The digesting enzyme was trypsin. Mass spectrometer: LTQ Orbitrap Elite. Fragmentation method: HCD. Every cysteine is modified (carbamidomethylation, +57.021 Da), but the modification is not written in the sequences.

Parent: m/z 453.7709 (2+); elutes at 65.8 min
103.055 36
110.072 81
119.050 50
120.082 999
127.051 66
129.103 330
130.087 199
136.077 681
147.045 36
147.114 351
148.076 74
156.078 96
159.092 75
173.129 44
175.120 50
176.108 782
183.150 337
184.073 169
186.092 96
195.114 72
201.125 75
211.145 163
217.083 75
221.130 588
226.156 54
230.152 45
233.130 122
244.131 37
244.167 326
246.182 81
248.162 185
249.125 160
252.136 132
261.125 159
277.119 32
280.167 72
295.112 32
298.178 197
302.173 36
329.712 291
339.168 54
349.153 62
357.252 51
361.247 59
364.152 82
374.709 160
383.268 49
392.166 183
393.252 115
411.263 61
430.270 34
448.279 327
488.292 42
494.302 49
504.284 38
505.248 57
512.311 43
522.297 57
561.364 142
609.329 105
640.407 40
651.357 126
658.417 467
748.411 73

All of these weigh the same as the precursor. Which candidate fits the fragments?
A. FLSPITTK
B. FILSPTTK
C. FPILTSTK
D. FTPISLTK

D

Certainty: firm, 99%
Peaks accounted for:
mz,ion
120.08,immonium F
221.13,a2
658.42,y6
147.11,y1
129.10,y1-H2O
448.28,y4
329.71,y6++
130.09,y1-NH3
298.18,int(PIS)
248.16,y2
249.13,b2
561.36,y5
280.17,int(PIS-H2O)
411.26,int(PISL)
361.25,y3
230.15,y2-H2O
512.31,int(PISLT)
640.41,y6-H2O
302.17,int(SLT)
430.27,y4-H2O